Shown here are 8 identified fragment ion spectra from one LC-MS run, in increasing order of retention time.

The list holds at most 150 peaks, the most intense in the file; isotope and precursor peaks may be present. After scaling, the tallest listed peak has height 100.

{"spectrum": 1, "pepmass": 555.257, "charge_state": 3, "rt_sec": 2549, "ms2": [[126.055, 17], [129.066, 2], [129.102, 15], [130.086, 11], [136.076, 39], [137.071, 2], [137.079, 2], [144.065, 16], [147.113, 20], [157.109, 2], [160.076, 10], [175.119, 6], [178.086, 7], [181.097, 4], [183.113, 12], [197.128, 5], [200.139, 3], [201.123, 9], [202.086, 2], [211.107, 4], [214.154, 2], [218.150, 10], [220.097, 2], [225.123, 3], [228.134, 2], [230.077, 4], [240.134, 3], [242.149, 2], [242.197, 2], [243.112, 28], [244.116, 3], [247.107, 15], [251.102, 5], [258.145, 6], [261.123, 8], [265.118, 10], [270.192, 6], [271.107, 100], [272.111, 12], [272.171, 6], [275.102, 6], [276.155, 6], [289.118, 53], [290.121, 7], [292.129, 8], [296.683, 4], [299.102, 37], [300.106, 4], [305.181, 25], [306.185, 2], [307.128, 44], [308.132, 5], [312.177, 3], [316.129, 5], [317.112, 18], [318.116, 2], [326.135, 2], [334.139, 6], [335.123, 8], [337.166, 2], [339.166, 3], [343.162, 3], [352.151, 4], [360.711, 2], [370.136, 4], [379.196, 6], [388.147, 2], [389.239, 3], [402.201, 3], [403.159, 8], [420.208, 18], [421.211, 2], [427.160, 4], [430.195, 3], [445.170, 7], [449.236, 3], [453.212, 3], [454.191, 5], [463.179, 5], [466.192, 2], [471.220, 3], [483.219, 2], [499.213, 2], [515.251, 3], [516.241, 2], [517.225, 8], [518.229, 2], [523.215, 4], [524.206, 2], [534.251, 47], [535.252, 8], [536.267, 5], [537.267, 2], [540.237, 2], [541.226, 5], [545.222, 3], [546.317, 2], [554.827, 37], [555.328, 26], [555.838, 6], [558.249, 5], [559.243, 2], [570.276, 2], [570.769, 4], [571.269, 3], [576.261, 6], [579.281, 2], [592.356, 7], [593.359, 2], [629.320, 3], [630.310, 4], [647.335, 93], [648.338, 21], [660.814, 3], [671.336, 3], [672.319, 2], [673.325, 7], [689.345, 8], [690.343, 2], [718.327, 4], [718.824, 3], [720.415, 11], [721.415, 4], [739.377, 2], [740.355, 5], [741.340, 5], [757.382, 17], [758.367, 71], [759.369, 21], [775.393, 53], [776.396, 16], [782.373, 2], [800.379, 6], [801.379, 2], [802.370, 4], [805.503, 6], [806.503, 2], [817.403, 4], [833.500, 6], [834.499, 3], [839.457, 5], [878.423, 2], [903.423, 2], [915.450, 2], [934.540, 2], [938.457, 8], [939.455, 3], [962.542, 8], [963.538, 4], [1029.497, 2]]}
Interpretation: EVDYQNLEHSHHR
Reliability: 0.90
Elemental formula: C70H102N24O24
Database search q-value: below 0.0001
Ion assignments: 175.119 = y1+; 312.177 = y2+; 449.236 = y3+; 225.123 = y3++; 536.267 = y4+; 673.325 = y5+; 337.166 = y5++; 802.370 = y6+; 915.450 = y7+; 1029.497 = y8+; 515.251 = y8++; 579.281 = y9++; 660.814 = y10++; 718.327 = y11++; 157.109 = y1-H2O+; 570.276 = y9-H2O++; 570.769 = y9-NH3++; 211.107 = b2-H2O+; 326.135 = b3-H2O+; 201.123 = a2+; 136.076 = Y immonium; 137.079 = Y immonium M+1; 537.267 = y4+ M+1; 571.269 = y9-NH3++ M+1; 718.824 = y11++ M+1

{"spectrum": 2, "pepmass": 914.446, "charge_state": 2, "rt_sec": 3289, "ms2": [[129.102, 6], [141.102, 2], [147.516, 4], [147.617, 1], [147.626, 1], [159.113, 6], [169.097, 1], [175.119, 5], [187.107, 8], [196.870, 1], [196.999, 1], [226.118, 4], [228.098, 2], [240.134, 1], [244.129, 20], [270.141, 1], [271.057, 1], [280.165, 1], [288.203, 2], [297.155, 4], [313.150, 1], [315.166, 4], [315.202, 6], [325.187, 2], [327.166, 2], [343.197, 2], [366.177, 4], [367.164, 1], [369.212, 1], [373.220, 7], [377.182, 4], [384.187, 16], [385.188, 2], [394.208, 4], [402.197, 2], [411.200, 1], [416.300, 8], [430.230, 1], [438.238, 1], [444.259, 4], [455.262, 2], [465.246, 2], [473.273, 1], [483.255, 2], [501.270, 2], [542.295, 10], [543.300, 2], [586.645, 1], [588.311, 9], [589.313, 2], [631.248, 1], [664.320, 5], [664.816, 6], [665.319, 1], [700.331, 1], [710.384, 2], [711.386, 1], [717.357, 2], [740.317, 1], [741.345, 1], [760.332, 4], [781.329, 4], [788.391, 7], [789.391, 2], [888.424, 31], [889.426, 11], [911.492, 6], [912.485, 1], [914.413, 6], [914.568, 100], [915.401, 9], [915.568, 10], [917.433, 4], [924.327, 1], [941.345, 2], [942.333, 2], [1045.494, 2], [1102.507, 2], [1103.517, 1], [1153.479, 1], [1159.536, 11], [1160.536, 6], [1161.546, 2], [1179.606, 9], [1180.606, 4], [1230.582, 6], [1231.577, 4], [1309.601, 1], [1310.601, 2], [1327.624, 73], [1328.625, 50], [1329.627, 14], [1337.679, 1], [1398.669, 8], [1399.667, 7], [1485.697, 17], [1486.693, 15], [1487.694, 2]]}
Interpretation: SVGVSAPAGGQEAEGSAPTR
Reliability: 0.99
Elemental formula: C74H122N24O30
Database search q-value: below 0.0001
Ion assignments: 175.119 = y1+; 373.220 = y3+; 444.259 = y4+; 588.311 = y6+; 717.357 = y7+; 788.391 = y8+; 917.433 = y9+; 1045.494 = y10+; 1102.507 = y11+; 1159.536 = y12+; 1230.582 = y13+; 1327.624 = y14+; 664.320 = y14++; 1398.669 = y15+; 1485.697 = y16+; 187.107 = b2+; 244.129 = b3+; 343.197 = b4+; 430.230 = b5+; 501.270 = b6+; 700.331 = y7-NH3+; 1309.601 = y14-H2O+; 1310.601 = y14-NH3+; 169.097 = b2-H2O+; 226.118 = b3-H2O+; 325.187 = b4-H2O+; 483.255 = b6-H2O+; 159.113 = a2+; 315.202 = a4+; 473.273 = a6+; 240.134 = internal-APA; 297.155 = internal-APAG; 313.150 = internal-GSAP; 315.166 = internal-GVSA; 327.166 = internal-SAPA; 411.200 = internal-PAGGQ; 589.313 = y6+ M+1; 664.816 = y14++ M+1; 665.319 = y14++ M+2; 789.391 = y8+ M+1; 1103.517 = y11+ M+1; 1160.536 = y12+ M+1; 1161.546 = y12+ M+2; 1231.577 = y13+ M+1; 1328.625 = y14+ M+1; 1329.627 = y14+ M+2; 1399.667 = y15+ M+1; 1486.693 = y16+ M+1; 1487.694 = y16+ M+2

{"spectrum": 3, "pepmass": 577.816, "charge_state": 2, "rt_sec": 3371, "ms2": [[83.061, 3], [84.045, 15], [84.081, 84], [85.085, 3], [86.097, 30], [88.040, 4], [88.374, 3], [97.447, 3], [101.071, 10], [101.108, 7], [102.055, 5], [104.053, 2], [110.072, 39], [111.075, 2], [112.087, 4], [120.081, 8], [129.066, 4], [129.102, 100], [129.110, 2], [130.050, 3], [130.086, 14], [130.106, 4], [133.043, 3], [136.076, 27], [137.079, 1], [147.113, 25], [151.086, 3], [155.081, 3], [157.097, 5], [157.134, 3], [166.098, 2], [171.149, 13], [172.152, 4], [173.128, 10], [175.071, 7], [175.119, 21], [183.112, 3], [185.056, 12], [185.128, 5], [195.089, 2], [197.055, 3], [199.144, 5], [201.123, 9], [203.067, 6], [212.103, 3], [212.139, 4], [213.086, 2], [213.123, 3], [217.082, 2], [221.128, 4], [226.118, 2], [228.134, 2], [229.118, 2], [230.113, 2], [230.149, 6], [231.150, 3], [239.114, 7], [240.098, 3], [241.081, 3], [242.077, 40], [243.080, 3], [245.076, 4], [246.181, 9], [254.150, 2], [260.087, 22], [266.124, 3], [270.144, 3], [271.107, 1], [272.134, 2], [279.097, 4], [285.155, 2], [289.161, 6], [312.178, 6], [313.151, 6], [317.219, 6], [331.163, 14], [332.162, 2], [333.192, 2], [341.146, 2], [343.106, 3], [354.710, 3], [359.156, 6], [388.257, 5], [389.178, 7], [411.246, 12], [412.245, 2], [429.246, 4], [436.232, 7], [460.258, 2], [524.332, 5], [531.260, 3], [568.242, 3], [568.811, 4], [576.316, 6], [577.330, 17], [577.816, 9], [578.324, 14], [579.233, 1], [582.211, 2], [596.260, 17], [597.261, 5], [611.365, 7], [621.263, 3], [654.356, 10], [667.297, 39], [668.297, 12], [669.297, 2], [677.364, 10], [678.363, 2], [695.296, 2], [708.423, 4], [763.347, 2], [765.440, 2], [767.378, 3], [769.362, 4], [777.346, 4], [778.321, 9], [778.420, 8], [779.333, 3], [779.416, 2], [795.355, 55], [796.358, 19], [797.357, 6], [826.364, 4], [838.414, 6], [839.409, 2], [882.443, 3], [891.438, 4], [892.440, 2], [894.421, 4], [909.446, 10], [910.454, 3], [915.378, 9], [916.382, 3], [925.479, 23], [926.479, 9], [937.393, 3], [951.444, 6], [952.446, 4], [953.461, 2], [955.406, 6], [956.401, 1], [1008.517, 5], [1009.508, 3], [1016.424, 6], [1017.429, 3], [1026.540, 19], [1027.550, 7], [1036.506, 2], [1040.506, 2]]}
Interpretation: KTFTTGMAAVK
Reliability: 0.99
Elemental formula: C51H87N13O15S
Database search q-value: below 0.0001
Ion assignments: 147.113 = y1+; 246.181 = y2+; 317.219 = y3+; 388.257 = y4+; 677.364 = y7+; 778.420 = y8+; 925.479 = y9+; 1026.540 = y10+; 230.149 = b2+; 767.378 = b7+; 838.414 = b8+; 909.446 = b9+; 1008.517 = b10+; 129.102 = y1-H2O+; 130.086 = y1-NH3+; 1009.508 = y10-NH3+; 212.139 = b2-H2O+; 213.123 = b2-NH3+; 460.258 = b4-H2O+; 891.438 = b9-H2O+; 101.108 = a1+; 568.811 = precursor-H2O++; 577.816 = precursor++; 84.081 = K-NH3 immonium; 104.053 = M immonium; 120.081 = F immonium; 85.085 = K-NH3 immonium M+1; 678.363 = y7+ M+1; 892.440 = b9-H2O+ M+1; 910.454 = b9+ M+1; 926.479 = y9+ M+1; 1027.550 = y10+ M+1
Apparently also in the isolation window: DSGVQAC[Carbamidomethyl]FNR/2 at m/z 577.26, with 175.119 = y1+; 203.067 = b2+; 260.087 = b3+; 289.161 = y2+; 359.156 = b4+; 436.232 = y3+; 596.260 = y4+; 667.297 = y5+; 795.355 = y6+; 894.421 = y7+; 951.444 = y8+

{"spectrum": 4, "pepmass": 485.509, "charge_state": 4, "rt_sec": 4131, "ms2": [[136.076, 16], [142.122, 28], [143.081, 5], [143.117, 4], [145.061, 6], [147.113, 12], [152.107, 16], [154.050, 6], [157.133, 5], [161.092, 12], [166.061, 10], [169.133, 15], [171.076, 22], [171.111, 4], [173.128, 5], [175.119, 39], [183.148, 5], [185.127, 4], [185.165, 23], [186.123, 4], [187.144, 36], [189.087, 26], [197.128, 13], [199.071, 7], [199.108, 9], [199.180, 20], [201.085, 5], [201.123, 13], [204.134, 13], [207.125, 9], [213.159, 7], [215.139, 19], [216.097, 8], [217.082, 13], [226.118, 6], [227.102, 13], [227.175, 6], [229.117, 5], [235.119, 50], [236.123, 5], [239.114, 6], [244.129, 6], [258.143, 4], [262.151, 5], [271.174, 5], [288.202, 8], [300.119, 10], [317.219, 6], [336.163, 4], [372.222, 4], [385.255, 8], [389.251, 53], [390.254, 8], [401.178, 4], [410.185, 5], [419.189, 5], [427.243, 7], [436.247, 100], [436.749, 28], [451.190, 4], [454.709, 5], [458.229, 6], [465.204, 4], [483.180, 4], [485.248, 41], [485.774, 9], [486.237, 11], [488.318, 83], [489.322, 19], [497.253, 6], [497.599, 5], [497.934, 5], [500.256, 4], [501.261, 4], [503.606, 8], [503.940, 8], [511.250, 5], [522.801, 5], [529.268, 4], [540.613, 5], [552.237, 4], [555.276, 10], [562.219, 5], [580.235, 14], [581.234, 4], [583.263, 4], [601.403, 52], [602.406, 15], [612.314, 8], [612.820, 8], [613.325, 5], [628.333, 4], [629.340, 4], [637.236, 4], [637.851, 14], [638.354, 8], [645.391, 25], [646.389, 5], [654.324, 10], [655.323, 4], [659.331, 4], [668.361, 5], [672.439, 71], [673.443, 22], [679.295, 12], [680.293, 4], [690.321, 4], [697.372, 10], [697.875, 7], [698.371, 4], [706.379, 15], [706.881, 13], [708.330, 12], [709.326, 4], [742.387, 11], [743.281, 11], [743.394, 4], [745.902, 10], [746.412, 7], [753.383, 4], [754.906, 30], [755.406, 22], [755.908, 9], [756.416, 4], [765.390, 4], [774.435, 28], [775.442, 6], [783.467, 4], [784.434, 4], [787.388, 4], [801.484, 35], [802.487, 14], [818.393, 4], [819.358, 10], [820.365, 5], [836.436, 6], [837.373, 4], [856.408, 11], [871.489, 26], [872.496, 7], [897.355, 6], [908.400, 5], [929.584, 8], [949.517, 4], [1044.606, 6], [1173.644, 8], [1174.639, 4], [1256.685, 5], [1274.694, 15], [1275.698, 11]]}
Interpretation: LTSEPHTEDKEALVTIR
Reliability: 0.99
Elemental formula: C83H139N23O30
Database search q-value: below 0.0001
Ion assignments: 175.119 = y1+; 288.202 = y2+; 389.251 = y3+; 488.318 = y4+; 601.403 = y5+; 672.439 = y6+; 801.484 = y7+; 929.584 = y8+; 1044.606 = y9+; 522.801 = y9++; 1173.644 = y10+; 1274.694 = y11+; 637.851 = y11++; 706.379 = y12++; 754.906 = y13++; 503.606 = y13+++; 215.139 = b2+; 271.174 = y2-NH3+; 372.222 = y3-NH3+; 186.123 = y3-H2O++; 783.467 = y7-H2O+; 1256.685 = y11-H2O+; 629.340 = y11-NH3++; 697.372 = y12-H2O++; 745.902 = y13-H2O++; 197.128 = b2-H2O+; 187.144 = a2+; 451.190 = internal-SEPH; 483.180 = internal-HTED; 580.235 = internal-PHTED; 708.330 = internal-PHTEDK; 390.254 = y3+ M+1; 489.322 = y4+ M+1; 503.940 = y13+++ M+1; 581.234 = internal-PHTED M+1; 602.406 = y5+ M+1; 638.354 = y11++ M+1; 673.443 = y6+ M+1; 697.875 = y12-H2O++ M+1; 698.371 = y12-H2O++ M+2; 706.881 = y12++ M+1; 755.406 = y13++ M+1; 755.908 = y13++ M+2; 756.416 = y13++ M+3; 802.487 = y7+ M+1; 1174.639 = y10+ M+1; 1275.698 = y11+ M+1

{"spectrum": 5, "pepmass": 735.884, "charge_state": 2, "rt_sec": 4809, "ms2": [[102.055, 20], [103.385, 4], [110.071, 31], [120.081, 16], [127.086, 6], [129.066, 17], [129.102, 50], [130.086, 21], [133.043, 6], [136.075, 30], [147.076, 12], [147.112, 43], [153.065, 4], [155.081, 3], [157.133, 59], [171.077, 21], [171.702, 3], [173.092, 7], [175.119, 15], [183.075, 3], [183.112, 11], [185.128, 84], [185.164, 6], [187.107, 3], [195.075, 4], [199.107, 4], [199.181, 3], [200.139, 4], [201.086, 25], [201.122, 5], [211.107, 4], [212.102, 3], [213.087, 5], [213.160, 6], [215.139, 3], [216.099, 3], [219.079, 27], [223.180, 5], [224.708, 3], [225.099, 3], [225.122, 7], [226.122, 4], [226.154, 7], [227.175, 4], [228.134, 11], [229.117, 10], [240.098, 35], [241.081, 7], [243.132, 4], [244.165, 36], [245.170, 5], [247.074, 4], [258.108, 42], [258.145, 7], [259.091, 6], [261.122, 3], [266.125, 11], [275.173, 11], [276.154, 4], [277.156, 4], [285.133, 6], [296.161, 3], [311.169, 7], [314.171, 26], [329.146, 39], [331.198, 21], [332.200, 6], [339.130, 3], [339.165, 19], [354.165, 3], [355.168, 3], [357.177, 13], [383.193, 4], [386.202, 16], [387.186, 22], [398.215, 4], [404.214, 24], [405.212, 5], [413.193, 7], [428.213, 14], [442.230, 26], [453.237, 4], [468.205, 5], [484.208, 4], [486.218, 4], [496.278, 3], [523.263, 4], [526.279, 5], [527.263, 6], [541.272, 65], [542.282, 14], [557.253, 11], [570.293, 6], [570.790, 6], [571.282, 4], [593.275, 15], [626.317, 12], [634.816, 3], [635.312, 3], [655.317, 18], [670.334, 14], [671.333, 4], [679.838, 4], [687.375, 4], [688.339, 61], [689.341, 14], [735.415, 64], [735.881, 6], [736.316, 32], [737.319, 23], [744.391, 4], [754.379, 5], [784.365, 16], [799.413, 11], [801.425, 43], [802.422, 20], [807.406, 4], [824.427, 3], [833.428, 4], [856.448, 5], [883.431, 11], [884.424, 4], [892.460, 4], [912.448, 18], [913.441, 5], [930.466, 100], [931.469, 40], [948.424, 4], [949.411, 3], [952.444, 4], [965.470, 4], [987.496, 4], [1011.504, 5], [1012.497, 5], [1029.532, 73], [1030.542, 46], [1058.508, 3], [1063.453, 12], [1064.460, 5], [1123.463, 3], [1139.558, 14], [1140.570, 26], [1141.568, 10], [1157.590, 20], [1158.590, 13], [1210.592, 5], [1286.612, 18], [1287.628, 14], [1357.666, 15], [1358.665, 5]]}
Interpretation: IAEQVEIFHQEK
Reliability: 0.99
Elemental formula: C66H103N17O21
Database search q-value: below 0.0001
Ion assignments: 147.112 = y1+; 276.154 = y2+; 404.214 = y3+; 541.272 = y4+; 688.339 = y5+; 801.425 = y6+; 930.466 = y7+; 1029.532 = y8+; 1157.590 = y9+; 1357.666 = y11+; 185.128 = b2+; 314.171 = b3+; 442.230 = b4+; 670.334 = b6+; 129.102 = y1-H2O+; 130.086 = y1-NH3+; 258.145 = y2-H2O+; 386.202 = y3-H2O+; 387.186 = y3-NH3+; 523.263 = y4-H2O+; 912.448 = y7-H2O+; 1140.570 = y9-NH3+; 570.293 = y9-H2O++; 570.790 = y9-NH3++; 634.816 = y10-H2O++; 296.161 = b3-H2O+; 157.133 = a2+; 735.881 = precursor++; 173.092 = internal-AE-CO; 183.075 = internal-AE-H2O; 200.139 = internal-QV-CO; 201.086 = internal-AE; 201.122 = internal-VE-CO; 211.107 = internal-VE-H2O; 215.139 = internal-EI-CO; 225.122 = internal-EI-H2O; 228.134 = internal-QV; 229.117 = internal-VE; 240.098 = internal-EQ-H2O; 243.132 = internal-EI; 258.108 = internal-EQ; 266.125 = internal-HQ; 285.133 = internal-FH; 329.146 = internal-AEQ; 339.165 = internal-EQV-H2O; 357.177 = internal-EQV; 398.215 = internal-IFH; 413.193 = internal-FHQ; 428.213 = internal-AEQV; 486.218 = internal-EQVE; 526.279 = internal-IFHQ; 527.263 = internal-EIFH; 102.055 = E immonium; 110.071 = H immonium; 120.081 = F immonium; 635.312 = y10-H2O++ M+1; 671.333 = b6+ M+1; 689.341 = y5+ M+1; 802.422 = y6+ M+1; 931.469 = y7+ M+1; 1030.542 = y8+ M+1; 1141.568 = y9-NH3+ M+1; 1158.590 = y9+ M+1; 1358.665 = y11+ M+1

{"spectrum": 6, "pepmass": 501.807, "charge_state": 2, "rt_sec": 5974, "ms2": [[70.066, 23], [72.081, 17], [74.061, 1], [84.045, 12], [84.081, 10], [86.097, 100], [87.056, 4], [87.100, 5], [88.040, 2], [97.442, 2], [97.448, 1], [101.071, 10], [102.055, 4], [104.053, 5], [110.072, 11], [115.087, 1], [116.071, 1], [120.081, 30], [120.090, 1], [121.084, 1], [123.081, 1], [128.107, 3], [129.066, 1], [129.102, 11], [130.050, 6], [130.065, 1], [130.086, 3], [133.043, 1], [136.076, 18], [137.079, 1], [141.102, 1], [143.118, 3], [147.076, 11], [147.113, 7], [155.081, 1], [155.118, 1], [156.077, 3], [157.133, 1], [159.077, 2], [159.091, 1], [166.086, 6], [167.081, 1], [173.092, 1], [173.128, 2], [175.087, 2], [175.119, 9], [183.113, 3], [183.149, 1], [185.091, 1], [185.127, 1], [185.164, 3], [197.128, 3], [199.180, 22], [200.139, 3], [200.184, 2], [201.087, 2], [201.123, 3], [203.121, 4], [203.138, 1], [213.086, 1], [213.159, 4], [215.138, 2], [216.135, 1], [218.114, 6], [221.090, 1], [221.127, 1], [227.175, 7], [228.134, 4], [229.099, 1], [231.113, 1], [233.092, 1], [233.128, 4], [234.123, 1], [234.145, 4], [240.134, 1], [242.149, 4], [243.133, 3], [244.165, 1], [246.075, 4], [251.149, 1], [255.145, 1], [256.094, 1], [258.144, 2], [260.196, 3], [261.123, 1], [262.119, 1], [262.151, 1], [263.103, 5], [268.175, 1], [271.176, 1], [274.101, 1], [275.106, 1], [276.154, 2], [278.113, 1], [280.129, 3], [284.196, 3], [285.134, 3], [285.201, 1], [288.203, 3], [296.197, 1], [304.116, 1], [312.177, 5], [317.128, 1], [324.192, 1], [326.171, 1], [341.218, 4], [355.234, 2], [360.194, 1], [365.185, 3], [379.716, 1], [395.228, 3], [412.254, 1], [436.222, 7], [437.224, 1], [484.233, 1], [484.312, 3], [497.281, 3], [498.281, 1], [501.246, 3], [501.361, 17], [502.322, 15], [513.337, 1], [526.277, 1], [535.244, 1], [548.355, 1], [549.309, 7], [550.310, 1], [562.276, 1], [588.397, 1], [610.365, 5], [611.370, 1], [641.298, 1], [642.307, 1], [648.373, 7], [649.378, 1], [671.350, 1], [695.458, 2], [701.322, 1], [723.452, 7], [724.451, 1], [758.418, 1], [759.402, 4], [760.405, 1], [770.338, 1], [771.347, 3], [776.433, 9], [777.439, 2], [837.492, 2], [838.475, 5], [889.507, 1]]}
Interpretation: LLQVIAMSK
Reliability: 0.99
Elemental formula: C45H83N11O12S
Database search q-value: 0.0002
Ion assignments: 147.113 = y1+; 234.145 = y2+; 365.185 = y3+; 436.222 = y4+; 549.309 = y5+; 648.373 = y6+; 776.433 = y7+; 227.175 = b2+; 355.234 = b3+; 129.102 = y1-H2O+; 130.086 = y1-NH3+; 216.135 = y2-H2O+; 758.418 = y7-H2O+; 759.402 = y7-NH3+; 379.716 = y7-H2O++; 199.180 = a2+; 284.196 = internal-VIA; 341.218 = internal-LQV; 412.254 = internal-QVIA; 72.081 = V immonium; 84.045 = Q-NH3 immonium; 84.081 = K-NH3 immonium; 86.097 = L/I immonium; 101.071 = Q immonium; 104.053 = M immonium; 87.100 = L/I immonium M+1; 200.184 = a2+ M+1; 437.224 = y4+ M+1; 550.310 = y5+ M+1; 649.378 = y6+ M+1; 760.405 = y7-NH3+ M+1; 777.439 = y7+ M+1

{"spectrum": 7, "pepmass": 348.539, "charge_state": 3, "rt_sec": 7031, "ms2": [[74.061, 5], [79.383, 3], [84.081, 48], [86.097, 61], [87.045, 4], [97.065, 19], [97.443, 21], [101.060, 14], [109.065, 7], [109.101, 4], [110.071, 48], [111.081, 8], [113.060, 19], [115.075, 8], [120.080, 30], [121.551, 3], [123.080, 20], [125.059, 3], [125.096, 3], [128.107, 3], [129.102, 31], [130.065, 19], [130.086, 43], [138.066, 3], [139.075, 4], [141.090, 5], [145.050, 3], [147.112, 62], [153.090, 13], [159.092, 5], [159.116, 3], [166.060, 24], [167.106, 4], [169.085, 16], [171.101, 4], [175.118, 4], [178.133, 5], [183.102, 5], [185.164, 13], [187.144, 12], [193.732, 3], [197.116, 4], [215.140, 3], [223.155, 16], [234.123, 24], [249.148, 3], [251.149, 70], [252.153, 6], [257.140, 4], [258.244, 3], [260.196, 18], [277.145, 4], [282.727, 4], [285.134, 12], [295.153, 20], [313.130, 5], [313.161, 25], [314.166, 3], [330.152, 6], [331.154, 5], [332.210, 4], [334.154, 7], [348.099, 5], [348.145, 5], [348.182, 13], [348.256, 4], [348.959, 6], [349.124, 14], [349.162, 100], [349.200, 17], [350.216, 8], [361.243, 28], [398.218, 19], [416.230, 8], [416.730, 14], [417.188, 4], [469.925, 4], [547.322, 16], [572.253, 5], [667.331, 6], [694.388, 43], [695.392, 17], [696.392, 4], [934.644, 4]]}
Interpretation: VLHFWTLK
Reliability: 0.99
Elemental formula: C53H78N12O10
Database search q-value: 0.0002
Ion assignments: 147.112 = y1+; 74.061 = y1++; 260.196 = y2+; 361.243 = y3+; 547.322 = y4+; 694.388 = y5+; 416.230 = y6++; 350.216 = b3+; 249.148 = b4++; 129.102 = y1-H2O+; 130.086 = y1-NH3+; 332.210 = b3-H2O+; 185.164 = a2+; 398.218 = internal-LHF; 84.081 = K-NH3 immonium; 86.097 = L/I immonium; 110.071 = H immonium; 120.080 = F immonium; 159.092 = W immonium; 695.392 = y5+ M+1; 696.392 = y5+ M+2

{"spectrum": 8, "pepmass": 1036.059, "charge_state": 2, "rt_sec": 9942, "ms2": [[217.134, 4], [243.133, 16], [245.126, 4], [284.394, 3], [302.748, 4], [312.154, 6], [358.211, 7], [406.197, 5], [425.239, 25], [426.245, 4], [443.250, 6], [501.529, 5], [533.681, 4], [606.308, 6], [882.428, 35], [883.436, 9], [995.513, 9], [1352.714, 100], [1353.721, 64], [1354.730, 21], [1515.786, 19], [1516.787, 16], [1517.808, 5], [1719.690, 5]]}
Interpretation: ELISLYPFLLPTSSSFTR
Reliability: 0.90
Elemental formula: C98H151N21O28
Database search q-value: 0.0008
Ion assignments: 882.428 = y8+; 995.513 = y9+; 1352.714 = y12+; 1515.786 = y13+; 243.133 = b2+; 443.250 = b4+; 425.239 = b4-H2O+; 217.134 = internal-PF-CO; 245.126 = internal-PF; 358.211 = internal-PFL; 426.245 = b4-H2O+ M+1; 883.436 = y8+ M+1; 1353.721 = y12+ M+1; 1354.730 = y12+ M+2; 1516.787 = y13+ M+1

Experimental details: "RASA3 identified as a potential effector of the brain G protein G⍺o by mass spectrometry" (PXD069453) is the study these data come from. The sample under study is from Mus musculus. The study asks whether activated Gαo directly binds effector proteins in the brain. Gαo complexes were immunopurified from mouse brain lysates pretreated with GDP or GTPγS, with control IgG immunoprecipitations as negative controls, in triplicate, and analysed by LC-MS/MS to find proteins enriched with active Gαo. Whole brain lysate pretreated with GDP or GTPγS; anti-Gαo or control IgG crosslinked-bead IP; short SDS-PAGE gel plug, in-gel trypsin digestion; nanoACQUITY UPLC C18, Q Exactive Plus DDA HCD. Experimental condition: material: whole brain lysate immunoprecipitate; treatment: anti-Gαo IP, GDP; dose: 100 µM nucleotide; extract: gel plug in-gel tryptic digest. Protease for the digest: trypsin. The spectra come from Q Exactive Plus, and fragmentation was by HCD.